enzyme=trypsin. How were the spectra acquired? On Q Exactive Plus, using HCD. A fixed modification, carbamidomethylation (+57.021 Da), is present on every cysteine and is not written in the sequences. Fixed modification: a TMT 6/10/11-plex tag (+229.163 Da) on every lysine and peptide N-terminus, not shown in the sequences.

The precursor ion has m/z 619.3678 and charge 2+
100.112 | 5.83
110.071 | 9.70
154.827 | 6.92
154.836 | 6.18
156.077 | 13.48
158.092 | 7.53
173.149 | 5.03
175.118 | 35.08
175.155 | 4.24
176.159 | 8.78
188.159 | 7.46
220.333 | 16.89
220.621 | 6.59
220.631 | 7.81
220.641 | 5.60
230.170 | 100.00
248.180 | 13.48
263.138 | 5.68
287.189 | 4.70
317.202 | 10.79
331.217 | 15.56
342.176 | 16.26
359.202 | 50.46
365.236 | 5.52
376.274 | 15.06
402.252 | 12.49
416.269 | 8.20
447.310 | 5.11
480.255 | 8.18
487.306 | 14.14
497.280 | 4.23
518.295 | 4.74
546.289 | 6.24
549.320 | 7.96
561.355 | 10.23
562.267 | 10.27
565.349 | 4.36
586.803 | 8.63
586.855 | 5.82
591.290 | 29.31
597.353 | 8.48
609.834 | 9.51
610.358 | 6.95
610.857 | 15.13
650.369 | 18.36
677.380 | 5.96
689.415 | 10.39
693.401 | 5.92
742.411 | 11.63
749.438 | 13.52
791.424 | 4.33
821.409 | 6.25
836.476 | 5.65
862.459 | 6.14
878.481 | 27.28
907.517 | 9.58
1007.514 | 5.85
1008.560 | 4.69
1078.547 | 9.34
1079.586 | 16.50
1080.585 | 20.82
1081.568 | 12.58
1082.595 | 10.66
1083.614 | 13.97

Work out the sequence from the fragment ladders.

Precursor record: m/z 619.3678 | charge 2+ | neutral mass 1236.721 Da.

y-ion series, C-terminus onward, starting at 19.018 (water plus a proton):
y1 376.274: +357.256 = K(+229.16)
y2 447.310: +71.036 = A
y3 561.355: +114.045 = N
y4 689.415: +128.060 = Q
y5 836.476: +147.061 = F
y6 907.517: +71.041 = A
Between the last y ion and the whole peptide (MH+): 330.21 = T with the terminal +229.16

b series, N-terminal residue first, counted from a proton (1.007):
b1 331.217: +330.210 = T with the terminal +229.16
b2 402.252: +71.035 = A
b3 549.320: +147.068 = F
b4 677.380: +128.060 = Q
b5 791.424: +114.044 = N
b6 862.459: +71.035 = A
From: last b ion; to: whole peptide (MH+ - H2O); difference: 357.26 = K(+229.16)

Result: TAFQNAK, 1236.723 Da (calculated).

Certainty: near certain
Peak identities: 230.170 -> cleaved tag, 331.217 -> b1, 610.857 -> precursor-17^2+, 376.274 -> y1, 402.252 -> b2, 689.415 -> y4, 561.355 -> y3, 907.517 -> y6, 549.320 -> b3, 610.358 -> precursor-18^2+, 862.459 -> b6, 677.380 -> b4, 836.476 -> y5, 447.310 -> y2, 791.424 -> b5